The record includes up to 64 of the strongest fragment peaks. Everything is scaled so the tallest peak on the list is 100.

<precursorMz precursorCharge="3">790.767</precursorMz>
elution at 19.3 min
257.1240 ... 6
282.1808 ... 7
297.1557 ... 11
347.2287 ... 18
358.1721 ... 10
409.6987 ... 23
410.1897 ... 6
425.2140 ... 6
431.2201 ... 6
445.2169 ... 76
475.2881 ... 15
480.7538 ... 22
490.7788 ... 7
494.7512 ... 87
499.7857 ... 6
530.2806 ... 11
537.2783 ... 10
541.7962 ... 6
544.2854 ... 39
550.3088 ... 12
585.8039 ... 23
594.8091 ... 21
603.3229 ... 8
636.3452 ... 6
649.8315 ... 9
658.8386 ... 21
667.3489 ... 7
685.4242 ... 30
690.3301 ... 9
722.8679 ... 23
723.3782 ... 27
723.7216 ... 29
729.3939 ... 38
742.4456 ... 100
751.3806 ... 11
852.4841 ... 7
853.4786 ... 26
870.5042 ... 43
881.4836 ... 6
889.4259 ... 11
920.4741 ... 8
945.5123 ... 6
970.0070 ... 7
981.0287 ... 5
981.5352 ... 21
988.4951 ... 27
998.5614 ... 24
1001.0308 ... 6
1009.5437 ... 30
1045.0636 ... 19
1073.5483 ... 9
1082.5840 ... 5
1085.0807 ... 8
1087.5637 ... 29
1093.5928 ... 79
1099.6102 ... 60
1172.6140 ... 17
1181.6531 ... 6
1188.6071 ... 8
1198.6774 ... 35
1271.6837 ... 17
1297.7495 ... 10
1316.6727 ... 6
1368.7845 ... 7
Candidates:
1. ALPAGAQAGHQAVVTQQGPIQVTK (prob. 99%)
Share of listed intensity explained: 56%
Cleavages seen: 16 of 23
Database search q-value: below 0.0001
From protein: NADH-quinone oxidoreductase subunit I (nuoI, Q1D8T0)
Residues: 228-251
Organism: Myxococcus xanthus
Neutral mass: 2369.279 Da
Residues whose order the peaks leave open: A1-L2, A8-Q11, P19-I20, V22-K24
Peaks accounted for:
mz,ion
742.4456,y7
1093.5928,y22^2
1099.6102,y10
870.5042,y8
729.3939,y22^3
1198.6774,y11
685.4242,y6
1009.5437,y20^2
853.4786,y8-NH3
998.5614,y9
981.5352,y9-NH3
1045.0636,y21^2
347.2287,y3
1271.6837,b14
1172.6140,b13
475.2881,y4
550.3088,y10^2
297.1557,int PAGA
537.2783,b12^2
1297.7495,y12
358.1721,int TQQ
1073.5483,b12
1085.0807,y22-NH3^2
490.7788,y9-H2O^2
1368.7845,y13
282.1808,b3
425.2140,int PAGAQ
499.7857,y9^2
636.3452,b14^2
1181.6531,y11-NH3
945.5123,y18^2
1001.0308,y20-NH3^2
257.1240,int QQ
541.7962,y10-NH3^2
881.4836,y17^2
1082.5840,y10-NH3
981.0287,y19^2

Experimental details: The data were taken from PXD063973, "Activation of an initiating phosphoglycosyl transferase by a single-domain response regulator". In terms of species, the sample is from Myxococcus xanthus DK 1622. Recorded for this sample: strain: DK1622 background; material: cells. Proteolysis was carried out with trypsin. For these measurements the instrument was Orbitrap Exploris 480 and fragmentation was done by HCD.